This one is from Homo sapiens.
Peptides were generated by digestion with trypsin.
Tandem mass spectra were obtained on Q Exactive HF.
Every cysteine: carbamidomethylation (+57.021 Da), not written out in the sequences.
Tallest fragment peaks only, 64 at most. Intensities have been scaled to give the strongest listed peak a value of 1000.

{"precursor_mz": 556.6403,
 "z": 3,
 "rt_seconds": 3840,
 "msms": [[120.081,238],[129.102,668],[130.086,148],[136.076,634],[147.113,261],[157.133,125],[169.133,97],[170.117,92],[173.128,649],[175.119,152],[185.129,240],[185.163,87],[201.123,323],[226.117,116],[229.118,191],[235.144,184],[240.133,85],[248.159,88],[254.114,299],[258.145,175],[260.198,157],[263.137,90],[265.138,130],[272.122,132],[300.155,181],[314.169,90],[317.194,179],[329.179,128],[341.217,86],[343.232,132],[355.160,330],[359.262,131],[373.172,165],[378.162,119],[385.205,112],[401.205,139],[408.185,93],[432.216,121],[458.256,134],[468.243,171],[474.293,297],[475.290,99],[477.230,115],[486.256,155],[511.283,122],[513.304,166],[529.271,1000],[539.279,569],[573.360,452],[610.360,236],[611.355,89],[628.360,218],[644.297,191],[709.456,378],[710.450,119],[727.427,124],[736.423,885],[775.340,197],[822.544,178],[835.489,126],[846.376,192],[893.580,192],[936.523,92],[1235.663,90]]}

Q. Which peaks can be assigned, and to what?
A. y1 175.12; GTV-18 internal 240.13; GTV internal 258.15; y5^2+ 265.14; y3 317.19; PDAA internal 355.16; y4 432.22; y5 529.27; y6 644.30; b7 709.46; y7 775.34; b8 822.54; y8 846.38; b9 893.58

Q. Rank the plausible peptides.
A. KPLIGTVLAMDPDAAR (confidence 0.90)